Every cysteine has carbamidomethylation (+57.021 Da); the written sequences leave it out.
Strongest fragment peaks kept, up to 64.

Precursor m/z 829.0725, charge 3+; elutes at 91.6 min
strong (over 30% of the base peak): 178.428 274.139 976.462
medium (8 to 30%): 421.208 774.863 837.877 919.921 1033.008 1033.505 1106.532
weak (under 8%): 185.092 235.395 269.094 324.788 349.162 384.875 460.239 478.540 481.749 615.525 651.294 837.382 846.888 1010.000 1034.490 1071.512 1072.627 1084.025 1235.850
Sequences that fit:
#1 KGHIYQGSEADS(+27.99)VFSGFLIFPSA - very low, 20%
#2 KGHIYQGS(+27.99)EADSVFSGFLIFPSA - very low, 10%
#3 KGHIYQGSEADSVFS(+27.99)GFLIFPSA - very low, 5%
The fragments leave the site open.
Precursor neutral mass: 2484.196 Da
Assigned peaks, assuming the first:
internal PS 185.092
y3 274.139
y4 421.208
b12²⁺ 651.294
b16-H2O²⁺ 837.382
b16-NH3²⁺ 837.877
b17²⁺ 919.921
b18²⁺ 976.462
b19²⁺ 1033.008
b19²⁺ iso1 1033.505
b10 1071.512
b20²⁺ 1106.532

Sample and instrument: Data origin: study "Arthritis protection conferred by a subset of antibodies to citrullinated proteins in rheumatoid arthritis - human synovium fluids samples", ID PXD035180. This one is from Homo sapiens. The sample: material: synovial fluid, immunoprecipitated; clinical group: rheumatoid arthritis. Digestion enzyme: trypsin. The fragmentation method was HCD, and the measurements were made on Orbitrap Fusion Lumos.